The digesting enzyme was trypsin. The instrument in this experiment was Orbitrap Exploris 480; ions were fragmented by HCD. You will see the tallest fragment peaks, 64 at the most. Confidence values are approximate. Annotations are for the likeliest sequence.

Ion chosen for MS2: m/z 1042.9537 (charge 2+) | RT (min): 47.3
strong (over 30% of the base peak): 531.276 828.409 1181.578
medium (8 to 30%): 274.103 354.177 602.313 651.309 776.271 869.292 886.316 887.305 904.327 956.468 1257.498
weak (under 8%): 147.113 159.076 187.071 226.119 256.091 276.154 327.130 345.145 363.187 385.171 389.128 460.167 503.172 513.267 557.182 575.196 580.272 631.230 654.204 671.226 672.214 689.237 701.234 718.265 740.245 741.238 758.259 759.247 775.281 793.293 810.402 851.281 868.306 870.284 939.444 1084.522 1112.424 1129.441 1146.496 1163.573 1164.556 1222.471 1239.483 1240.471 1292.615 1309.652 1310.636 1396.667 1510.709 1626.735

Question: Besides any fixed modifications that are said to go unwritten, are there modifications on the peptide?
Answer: None.

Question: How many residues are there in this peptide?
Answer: It contains 20 residues.

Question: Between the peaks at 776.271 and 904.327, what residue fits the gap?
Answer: Gap: 128.056 | Match: glutamine (Q) | Residue mass: 128.059

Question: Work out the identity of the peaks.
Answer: {"147.113": "y1 +K", "276.154": "y2 +E", "363.187": "y3 +S", "531.276": "y5 +PA", "602.313": "y6 +A", "828.409": "y8 +PE", "956.468": "y9 +Q", "1084.522": "y10 +Q", "1181.578": "y11 +P", "1396.667": "y13 +SQ", "1510.709": "y14 +N", "187.071": "b2 +DA", "274.103": "b3 +S", "345.145": "b4 +A", "460.167": "b5 +D", "575.196": "b6 +D", "689.237": "b7 +N", "776.271": "b8 +S", "904.327": "b9 +Q", "1129.441": "b11 +PQ", "1257.498": "b12 +Q", "513.267": "y5-H2O", "810.402": "y8-H2O", "939.444": "y9-NH3", "1163.573": "y11-H2O", "1164.556": "y11-NH3", "1292.615": "y12-NH3", "256.091": "b3-H2O", "327.130": "b4-H2O", "557.182": "b6-H2O", "671.226": "b7-H2O", "672.214": "b7-NH3", "758.259": "b8-H2O", "759.247": "b8-NH3", "886.316": "b9-H2O", "887.305": "b9-NH3", "1112.424": "b11-NH3", "1239.483": "b12-H2O", "1240.471": "b12-NH3", "159.076": "a2", "226.119": "int(QP)", "354.177": "int(QPQ)", "385.171": "int(PASE)", "389.128": "int(SADD)", "580.272": "int(PQQPE)", "651.309": "int(PQQPEA)"}

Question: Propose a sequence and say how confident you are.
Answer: DASADDNSQPQQPEAPASEK, probability 99%

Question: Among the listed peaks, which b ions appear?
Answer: b2, b3, b4, b5, b6, b7, b8, b9, b11 and b12.

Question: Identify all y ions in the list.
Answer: y1, y2, y3, y5, y6, y8, y9, y10, y11, y13 and y14.

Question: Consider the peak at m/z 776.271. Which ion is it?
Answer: Ion: b8. m/z: 776.271. Corresponds to the first 8 residues (DASADDNS), charge 1+.